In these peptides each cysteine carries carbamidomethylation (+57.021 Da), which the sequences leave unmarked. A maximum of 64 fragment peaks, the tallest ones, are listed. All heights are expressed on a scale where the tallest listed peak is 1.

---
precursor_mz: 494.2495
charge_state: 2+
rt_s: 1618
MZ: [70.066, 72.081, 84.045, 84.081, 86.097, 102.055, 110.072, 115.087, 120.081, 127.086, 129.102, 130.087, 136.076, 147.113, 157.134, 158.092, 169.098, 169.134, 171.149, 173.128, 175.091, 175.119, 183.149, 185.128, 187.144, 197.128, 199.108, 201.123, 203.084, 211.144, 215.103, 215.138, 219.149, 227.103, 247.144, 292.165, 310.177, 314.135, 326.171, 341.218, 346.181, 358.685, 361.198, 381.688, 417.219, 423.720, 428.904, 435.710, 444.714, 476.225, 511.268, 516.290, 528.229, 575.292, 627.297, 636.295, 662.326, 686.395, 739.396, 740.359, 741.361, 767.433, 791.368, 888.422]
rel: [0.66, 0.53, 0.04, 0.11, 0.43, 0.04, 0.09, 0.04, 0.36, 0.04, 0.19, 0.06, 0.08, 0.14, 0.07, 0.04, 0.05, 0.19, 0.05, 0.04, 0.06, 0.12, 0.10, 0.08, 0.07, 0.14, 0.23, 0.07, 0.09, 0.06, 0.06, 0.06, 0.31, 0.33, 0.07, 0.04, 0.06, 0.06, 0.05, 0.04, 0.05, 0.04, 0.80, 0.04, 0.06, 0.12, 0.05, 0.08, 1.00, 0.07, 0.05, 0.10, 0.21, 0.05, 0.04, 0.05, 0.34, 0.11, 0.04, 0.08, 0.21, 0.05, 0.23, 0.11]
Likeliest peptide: VPESVDWR, probability 0.99
Modified residues: none
Theoretical neutral mass: 986.4821 Da
Precursor mass error: +2.3 ppm
Matched intensity: 58%
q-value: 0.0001
Taxon: Psylliodes chrysocephalus
Measured neutral mass: 986.484 Da
Stretches of unproven order: none
Peak assignments: 70.066 -> Imm-P; 72.081 -> Imm-V; 84.045 -> Imm-E-H2O; 102.055 -> Imm-E; 158.092 -> y1-NH3; 169.134 -> a2; 175.119 -> y1; 197.128 -> b2; 199.108 -> int(PE-CO); 215.103 -> int(VD); 227.103 -> int(PE); 314.135 -> int(PES); 326.171 -> b3; 361.198 -> y2; 435.710 -> y7-H2O 2+; 444.714 -> y7 2+; 476.225 -> y3; 528.229 -> int(PESVD); 575.292 -> y4; 627.297 -> b6; 662.326 -> y5; 791.368 -> y6; 888.422 -> y7
Further peaks fit a co-eluting peptide: AMVGIVAGGGR (2+, m/z 494.27): 203.084 -> b2; 346.181 -> y4; 417.219 -> y5; 516.290 -> y6; 686.395 -> y8

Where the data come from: In terms of species, the sample is from Psylliodes chrysocephalus. Recorded for this sample: material: whole body, adult females (pool of 4). The proteins underwent trypsin digestion. Peptides were fragmented with HCD and the spectra were recorded on Q Exactive.